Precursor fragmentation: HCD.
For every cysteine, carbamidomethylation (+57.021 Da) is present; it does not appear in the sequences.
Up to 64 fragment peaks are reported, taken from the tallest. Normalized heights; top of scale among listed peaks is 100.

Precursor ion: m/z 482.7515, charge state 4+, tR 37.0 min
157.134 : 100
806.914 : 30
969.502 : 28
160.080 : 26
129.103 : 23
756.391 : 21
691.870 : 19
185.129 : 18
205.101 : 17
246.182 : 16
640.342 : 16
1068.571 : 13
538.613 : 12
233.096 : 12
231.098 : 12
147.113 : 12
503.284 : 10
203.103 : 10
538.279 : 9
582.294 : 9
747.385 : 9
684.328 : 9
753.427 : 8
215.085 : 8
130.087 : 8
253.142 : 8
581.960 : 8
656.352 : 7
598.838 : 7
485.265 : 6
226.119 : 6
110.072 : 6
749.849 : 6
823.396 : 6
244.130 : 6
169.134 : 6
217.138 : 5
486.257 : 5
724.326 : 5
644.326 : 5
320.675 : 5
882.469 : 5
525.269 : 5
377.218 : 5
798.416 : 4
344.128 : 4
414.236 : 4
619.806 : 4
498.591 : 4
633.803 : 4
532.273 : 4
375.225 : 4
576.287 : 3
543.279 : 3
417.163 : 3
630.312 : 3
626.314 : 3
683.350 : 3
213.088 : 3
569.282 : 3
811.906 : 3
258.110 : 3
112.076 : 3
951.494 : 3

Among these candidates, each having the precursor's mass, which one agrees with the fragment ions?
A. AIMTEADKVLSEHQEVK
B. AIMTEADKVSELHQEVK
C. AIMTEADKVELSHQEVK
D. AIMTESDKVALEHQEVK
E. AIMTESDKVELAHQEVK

B, sequence AIMTEADKVSELHQEVK. Counting the matched b and y ions gives 16 for A, 19 for B, 16 for C, 13 for D and 12 for E.

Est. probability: 99%
Annotation: Imm-H (110.072), y1-H2O (129.103), y1-NH3 (130.087), y1 (147.113), a2 (157.134), b2 (185.129), TE-CO internal (203.103), MT-CO internal (205.101), TE-H2O internal (213.088), MT-H2O internal (215.085), TE internal (231.098), MT internal (233.096), DK internal (244.130), y2 (246.182), QE internal (258.110), y5^2+ (320.675), y3 (375.225), y6^2+ (377.218), ADKV internal (414.236), TEAD internal (417.163), y4-NH3 (486.257), y4 (503.284), y14^3+ (538.279), y14^3+ iso1 (538.613), y15^3+ (581.960), y15^3+ iso1 (582.294), y10^2+ (598.838), y5 (640.342), y11^2+ (656.352), y12-NH3^2+ (683.350), y12^2+ (691.870), y13-H2O^2+ (747.385), y6 (753.427), y13^2+ (756.391), y14^2+ (806.914), y7 (882.469), y8-H2O (951.494), y8 (969.502), y9 (1068.571)